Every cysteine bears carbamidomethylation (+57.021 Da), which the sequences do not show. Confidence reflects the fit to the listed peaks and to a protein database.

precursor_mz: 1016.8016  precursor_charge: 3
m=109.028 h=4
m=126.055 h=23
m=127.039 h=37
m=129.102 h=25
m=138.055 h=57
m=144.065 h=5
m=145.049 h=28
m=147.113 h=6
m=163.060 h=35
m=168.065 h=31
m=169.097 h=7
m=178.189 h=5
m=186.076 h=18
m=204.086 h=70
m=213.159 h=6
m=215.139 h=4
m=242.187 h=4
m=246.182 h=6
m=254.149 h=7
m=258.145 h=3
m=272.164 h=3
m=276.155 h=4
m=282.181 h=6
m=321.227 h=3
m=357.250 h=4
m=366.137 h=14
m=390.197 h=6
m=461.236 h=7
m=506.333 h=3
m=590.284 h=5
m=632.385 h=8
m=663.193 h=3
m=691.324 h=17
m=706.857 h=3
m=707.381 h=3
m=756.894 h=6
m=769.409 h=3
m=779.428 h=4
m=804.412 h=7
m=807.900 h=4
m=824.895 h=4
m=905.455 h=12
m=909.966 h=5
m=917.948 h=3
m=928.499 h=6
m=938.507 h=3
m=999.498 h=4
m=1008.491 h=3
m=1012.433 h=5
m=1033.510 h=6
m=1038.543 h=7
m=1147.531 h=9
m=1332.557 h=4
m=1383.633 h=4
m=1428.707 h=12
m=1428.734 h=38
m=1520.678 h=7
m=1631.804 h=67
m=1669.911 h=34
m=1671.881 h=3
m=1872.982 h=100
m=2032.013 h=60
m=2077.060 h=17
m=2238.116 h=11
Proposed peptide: KIPAIN[Glycan:HexNAc2Hex6]QTITEANEK, probability 90%
Chemical formula: C124H210N22O65; Theoretical neutral mass: 3047.3803 Da; Bonds covered: 10 of 14
Marked peaks:
y1-H2O 129.10
ox HexNAc fragment 138.06
ox HexNAc fragment 144.07
y1 147.11
ox HexNAc-2H2O 168.07
int PA 169.10
ox HexNAc-H2O 186.08
ox HexNAc 204.09
int TI 215.14
b2 242.19
y2-H2O 258.15
y2 276.16
int IPA 282.18
b3-H2O 321.23
ox HexHexNAc 366.14
y3 390.20
y4 461.24
b5-NH3 506.33
y5 590.28
y6 691.32
y7 804.41
y8 905.46
y9 1033.51
Y2^2+ 1038.54
y13 1428.73
Y0 1669.91
Y1 1872.98
Y3 2238.12

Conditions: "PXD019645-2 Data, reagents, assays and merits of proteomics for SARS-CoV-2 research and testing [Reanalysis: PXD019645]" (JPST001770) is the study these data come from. Enzyme: trypsin. The measurements were made on Orbitrap Fusion Lumos.